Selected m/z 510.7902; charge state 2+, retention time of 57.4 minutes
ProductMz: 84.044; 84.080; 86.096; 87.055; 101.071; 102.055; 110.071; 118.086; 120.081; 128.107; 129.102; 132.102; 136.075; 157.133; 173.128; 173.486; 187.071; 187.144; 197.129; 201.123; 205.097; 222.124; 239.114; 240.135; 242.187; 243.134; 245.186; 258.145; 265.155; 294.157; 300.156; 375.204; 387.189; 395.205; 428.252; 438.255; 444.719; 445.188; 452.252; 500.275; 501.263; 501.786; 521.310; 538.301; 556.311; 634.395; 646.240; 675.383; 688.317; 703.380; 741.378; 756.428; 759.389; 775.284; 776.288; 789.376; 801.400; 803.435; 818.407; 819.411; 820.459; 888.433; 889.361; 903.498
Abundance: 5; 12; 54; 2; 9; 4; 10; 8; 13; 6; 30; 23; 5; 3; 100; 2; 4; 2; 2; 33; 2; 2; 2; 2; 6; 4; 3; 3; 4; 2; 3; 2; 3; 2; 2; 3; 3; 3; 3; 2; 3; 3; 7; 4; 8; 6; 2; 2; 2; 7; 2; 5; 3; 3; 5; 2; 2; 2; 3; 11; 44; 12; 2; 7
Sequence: TVGEIKQFV
Confidence: confident, 99%
Precursor error: +0.7 ppm
Source protein: Vacuolar protein sorting-associated protein 33A (VPS33A, Q96AX1)
Order not fixed by the main ion series: T1-V2, K6-Q7
Fragment matches:
* 84.044 = imm. E-18
* 84.080 = imm. K-17
* 86.096 = imm. L/I
* 101.071 = imm. Q
* 102.055 = imm. E
* 118.086 = y1
* 120.081 = imm. F
* 173.128 = a2
* 187.071 = internal-GE
* 201.123 = b2
* 240.135 = b3-18
* 242.187 = internal-IK
* 243.134 = internal-EI
* 258.145 = b3
* 265.155 = y2
* 300.156 = internal-GEI
* 375.204 = y3-18
* 387.189 = b4
* 428.252 = internal-GEIK
* 452.252 = b8^2
* 500.275 = b5
* 501.786 = p-18^2
* 521.310 = y4
* 634.395 = y5
* 756.428 = b7
* 803.435 = y7-17
* 820.459 = y7
* 903.498 = b8

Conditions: The sample under study is from Homo sapiens. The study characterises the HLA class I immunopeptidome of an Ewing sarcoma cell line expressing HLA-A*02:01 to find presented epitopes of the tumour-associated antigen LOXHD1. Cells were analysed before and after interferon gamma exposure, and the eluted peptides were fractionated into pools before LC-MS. Experimental condition: run type: fraction series; strain: SK-N-MC expressing HLA-A*02:01; material: cells; health: Ewing sarcoma; treatment: interferon gamma; dose: 100 IU/mL; time: 24 h; extract: HLA class I peptides (bb7.2 immunoprecipitation); fraction: 10. Enzyme: none (no digestion step). These are HCD spectra acquired on Orbitrap Fusion.